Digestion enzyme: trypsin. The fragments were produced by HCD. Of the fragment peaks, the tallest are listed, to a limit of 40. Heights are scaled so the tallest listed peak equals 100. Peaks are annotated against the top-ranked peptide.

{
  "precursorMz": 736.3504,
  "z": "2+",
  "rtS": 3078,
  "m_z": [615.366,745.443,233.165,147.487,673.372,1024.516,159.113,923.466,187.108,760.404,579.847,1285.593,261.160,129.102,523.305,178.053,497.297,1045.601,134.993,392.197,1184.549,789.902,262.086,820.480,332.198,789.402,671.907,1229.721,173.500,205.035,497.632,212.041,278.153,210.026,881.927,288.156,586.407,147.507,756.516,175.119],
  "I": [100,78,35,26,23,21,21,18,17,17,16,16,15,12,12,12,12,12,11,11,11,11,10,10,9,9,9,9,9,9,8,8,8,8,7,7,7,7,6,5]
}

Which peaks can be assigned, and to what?
mz,ion
278.153,y2 +KM
392.197,y3 +N
673.372,y6 +PAL
760.404,y7 +S
923.466,y8 +Y
1024.516,y9 +T
1184.549,y10 +C[Carbamidomethyl]
1285.593,y11 +T
187.108,b2 +SV
288.156,b3 +T
159.113,a2

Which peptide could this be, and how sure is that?
SVTC[Carbamidomethyl]TYSPALNKM - 0.99